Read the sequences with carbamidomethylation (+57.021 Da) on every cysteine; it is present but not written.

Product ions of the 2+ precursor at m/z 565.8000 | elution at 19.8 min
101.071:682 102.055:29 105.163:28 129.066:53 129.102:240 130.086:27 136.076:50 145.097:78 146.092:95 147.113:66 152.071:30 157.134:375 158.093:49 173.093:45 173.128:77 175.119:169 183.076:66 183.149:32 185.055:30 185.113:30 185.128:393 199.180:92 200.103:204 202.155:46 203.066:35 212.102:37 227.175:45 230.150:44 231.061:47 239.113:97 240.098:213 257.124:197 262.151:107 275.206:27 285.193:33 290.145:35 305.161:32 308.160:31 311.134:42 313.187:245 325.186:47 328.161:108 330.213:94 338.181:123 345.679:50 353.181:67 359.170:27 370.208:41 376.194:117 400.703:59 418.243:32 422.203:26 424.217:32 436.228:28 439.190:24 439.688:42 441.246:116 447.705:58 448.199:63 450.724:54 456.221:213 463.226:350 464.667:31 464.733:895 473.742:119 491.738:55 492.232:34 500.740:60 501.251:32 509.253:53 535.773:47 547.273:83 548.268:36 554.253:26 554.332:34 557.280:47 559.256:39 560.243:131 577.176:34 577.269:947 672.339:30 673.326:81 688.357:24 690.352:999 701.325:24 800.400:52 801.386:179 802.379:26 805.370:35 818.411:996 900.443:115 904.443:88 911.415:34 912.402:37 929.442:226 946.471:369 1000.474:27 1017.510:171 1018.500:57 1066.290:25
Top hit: LAQQLNSNSR [confident, 99%]
Molecular formula: C45H79N17O17
Precursor mass error: +1.3 ppm
Matched intensity: 71%
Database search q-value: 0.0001
Precursor neutral mass: 1129.585 Da
Residues the ladder does not order: none
Fragment matches:
101.07 → imm. Q
157.13 → a2
158.09 → y1-NH3
175.12 → y1
185.13 → b2
200.10 → internal-AQ
257.12 → internal-QQ
262.15 → y2
285.19 → a3
313.19 → b3
328.16 → internal-AQQ
345.68 → y6++
359.17 → y3-NH3
370.21 → internal-QQL
376.19 → y3
400.70 → y7-H2O++
424.22 → b4-NH3
441.25 → b4
463.23 → y4
464.73 → y8-H2O++
473.74 → y8++
500.74 → y9-NH3++
509.25 → y9++
554.33 → b5
559.26 → y5-H2O
560.24 → y5-NH3
577.27 → y5
672.34 → y6-H2O
673.33 → y6-NH3
690.35 → y6
800.40 → y7-H2O
801.39 → y7-NH3
818.41 → y7
929.44 → y8-NH3
946.47 → y8
1000.47 → y9-NH3
1017.51 → y9

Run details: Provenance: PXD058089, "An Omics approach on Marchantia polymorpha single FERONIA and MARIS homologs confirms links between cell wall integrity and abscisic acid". This one is from Marchantia polymorpha. The sample: run type: fraction series; material: thallus with rhizoids; pooled conditions: Tak-1, Tak-2, Mpfer-1, Mpmri-1; extract: strong cation exchange fractionation; fraction: SCX fraction 5. Digested with trypsin. Recorded with HCD fragmentation (instrument: Q Exactive Plus).